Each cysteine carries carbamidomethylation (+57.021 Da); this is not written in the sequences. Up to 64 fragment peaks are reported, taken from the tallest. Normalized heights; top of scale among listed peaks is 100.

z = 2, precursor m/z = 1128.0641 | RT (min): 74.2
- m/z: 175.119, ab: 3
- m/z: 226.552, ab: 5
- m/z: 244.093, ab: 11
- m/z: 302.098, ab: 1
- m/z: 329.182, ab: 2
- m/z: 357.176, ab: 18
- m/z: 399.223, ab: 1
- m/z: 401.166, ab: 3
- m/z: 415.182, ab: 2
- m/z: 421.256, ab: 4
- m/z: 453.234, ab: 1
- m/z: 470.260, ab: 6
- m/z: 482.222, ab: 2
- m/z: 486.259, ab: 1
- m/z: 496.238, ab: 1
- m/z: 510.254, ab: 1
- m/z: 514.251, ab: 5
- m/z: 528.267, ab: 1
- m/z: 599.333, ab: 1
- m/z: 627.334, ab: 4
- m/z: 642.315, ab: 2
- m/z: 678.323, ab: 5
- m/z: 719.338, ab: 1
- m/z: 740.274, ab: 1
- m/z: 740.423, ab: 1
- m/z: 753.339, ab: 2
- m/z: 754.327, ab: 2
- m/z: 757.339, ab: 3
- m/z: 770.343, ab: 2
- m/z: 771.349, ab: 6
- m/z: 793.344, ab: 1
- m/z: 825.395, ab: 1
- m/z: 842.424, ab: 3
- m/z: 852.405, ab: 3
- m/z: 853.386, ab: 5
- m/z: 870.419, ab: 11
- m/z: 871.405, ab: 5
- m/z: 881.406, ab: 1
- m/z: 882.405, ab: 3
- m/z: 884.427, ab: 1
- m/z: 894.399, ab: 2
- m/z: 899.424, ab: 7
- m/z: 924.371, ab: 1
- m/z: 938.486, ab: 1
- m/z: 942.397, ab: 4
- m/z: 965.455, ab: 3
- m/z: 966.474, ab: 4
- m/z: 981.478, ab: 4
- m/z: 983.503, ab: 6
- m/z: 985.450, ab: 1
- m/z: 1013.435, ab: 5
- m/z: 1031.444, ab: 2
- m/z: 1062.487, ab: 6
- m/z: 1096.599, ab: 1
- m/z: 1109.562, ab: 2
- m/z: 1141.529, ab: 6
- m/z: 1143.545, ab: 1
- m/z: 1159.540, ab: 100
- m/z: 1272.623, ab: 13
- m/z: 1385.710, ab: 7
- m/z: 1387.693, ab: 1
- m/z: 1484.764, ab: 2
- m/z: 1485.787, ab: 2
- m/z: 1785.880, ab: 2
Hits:
1) NELIGDEVIIPPATDCQTAAK (very strong)
Modified residues: only the fixed ones; Formula: C96H159N25O35S; Calculated monoisotopic mass: 2254.1151 Da; Explained intensity: 75%; Cleavages seen: 11 of 20; Source protein: Peroxiredoxin (Ferpe_1805, H9UEB5); Location: 174-194; Precursor neutral mass: 2254.114 Da
Explained peaks: b2 = 244.093, int(GDE) = 302.098, a3 = 329.182, b3 = 357.176, int(LIGD) = 399.223, int(GDEV) = 401.166, int(IGDE) = 415.182, b4-NH3 = 453.234, b4 = 470.260, int(PPATD) = 482.222, b5-NH3 = 510.254, y6 = 678.323, b7-H2O = 753.339, b7-NH3 = 754.327, b7 = 771.349, y7 = 793.344, a8 = 842.424, b8-H2O = 852.405, b8-NH3 = 853.386, b8 = 870.419, y17-H2O 2+ = 884.427, y8 = 894.399, b9-NH3 = 966.474, b9 = 983.503, y10 = 1062.487, y11-H2O = 1141.529, y11 = 1159.540, y12 = 1272.623, y13 = 1385.710, y14 = 1484.764, y17 = 1785.880

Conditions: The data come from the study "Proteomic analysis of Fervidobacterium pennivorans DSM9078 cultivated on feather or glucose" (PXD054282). Organism: Fervidobacterium pennivorans DSM 9078. Sample conditions: strain: DSM 9078; genome: CP003260. The enzyme used for digestion was trypsin. What were the spectra measured on? Orbitrap Exploris 480.